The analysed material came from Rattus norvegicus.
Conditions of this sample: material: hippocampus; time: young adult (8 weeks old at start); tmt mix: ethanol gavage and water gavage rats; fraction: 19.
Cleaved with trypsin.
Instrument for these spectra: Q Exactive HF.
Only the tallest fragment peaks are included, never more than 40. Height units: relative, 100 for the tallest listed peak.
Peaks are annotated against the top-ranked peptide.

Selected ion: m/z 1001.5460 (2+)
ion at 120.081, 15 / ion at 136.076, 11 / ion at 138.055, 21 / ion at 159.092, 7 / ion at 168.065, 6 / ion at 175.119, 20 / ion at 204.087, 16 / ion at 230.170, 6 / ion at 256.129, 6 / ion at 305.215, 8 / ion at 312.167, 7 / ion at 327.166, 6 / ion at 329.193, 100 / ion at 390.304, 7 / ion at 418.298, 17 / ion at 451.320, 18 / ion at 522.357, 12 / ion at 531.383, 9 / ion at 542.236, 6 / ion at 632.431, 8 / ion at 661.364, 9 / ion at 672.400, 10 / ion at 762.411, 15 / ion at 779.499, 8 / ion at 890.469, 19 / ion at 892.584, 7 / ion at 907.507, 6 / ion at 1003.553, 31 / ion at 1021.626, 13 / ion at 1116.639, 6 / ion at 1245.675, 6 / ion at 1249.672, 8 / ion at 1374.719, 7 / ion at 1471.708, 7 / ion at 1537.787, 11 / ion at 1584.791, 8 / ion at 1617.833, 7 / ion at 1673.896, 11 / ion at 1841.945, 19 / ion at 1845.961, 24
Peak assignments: 175.119 [y_1 +R]; 329.193 [y_3 +PG]; 1471.708 [y_13]; 1584.791 [y_14 +L]; 418.298 [b_1 +[TMTpro]-L]; 531.383 [b_2 +L]; 632.431 [b_3 +T]; 779.499 [b_4 +F]; 892.584 [b_5 +L]; 1021.626 [b_6 +E]; 1673.896 [b_12]; 312.167 [y_3-17]; 390.304 [a_1]; 120.081 [imm(F)]; 136.076 [imm(Y)]; 305.215 [tag ion]
Matches:
1. [TMTpro]-LLTFLEISSSYDPGR 0.99
Modifications: a TMTpro tag on the N-terminus; Precursor error: +1.5 ppm; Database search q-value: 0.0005; Species: Rattus norvegicus; Observed mass: 2001.077 Da; Stretches of unproven order: I7-D12, P13-G14